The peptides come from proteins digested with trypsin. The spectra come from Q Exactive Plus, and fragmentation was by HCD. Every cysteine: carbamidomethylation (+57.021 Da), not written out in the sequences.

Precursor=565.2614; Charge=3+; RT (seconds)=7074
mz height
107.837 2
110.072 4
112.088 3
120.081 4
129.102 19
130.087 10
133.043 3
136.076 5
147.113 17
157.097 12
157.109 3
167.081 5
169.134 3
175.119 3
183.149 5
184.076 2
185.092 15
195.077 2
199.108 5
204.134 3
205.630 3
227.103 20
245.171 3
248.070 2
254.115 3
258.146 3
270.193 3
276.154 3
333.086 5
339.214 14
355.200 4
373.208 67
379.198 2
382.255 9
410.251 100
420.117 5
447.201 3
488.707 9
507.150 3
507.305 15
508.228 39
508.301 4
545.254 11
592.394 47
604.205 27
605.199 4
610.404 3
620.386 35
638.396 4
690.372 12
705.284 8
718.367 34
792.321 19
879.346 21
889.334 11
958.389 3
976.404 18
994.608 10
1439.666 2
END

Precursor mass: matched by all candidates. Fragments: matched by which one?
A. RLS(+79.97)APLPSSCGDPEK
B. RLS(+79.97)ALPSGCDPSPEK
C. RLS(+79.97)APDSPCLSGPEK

Answer: A, RLS(+79.97)APLPSSCGDPEK.

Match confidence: near certain
Peaks accounted for:
* 112.088 = imm(R-17)
* 129.102 = y1-18
* 130.087 = y1-17
* 133.043 = imm(C(cam))
* 147.113 = y1
* 157.097 = int PS-28
* 167.081 = int PS-18
* 185.092 = int PS
* 199.108 = int PE-28
* 205.630 = b4-98^2
* 227.103 = int PE
* 248.070 = int SC
* 258.146 = y2-18
* 270.193 = b2
* 276.154 = y2
* 333.086 = int CGD
* 339.214 = b3-98
* 355.200 = y3-18
* 373.208 = y3
* 410.251 = b4-98
* 420.117 = int SCGD
* 488.707 = y9^2
* 507.305 = b5-98
* 508.228 = b4
* 545.254 = y5
* 604.205 = int PSSCGD
* 620.386 = b6-98
* 690.372 = a6
* 705.284 = y6
* 718.367 = b6
* 792.321 = y7
* 879.346 = y8
* 958.389 = y9-18
* 976.404 = y9
* 1439.666 = y14-98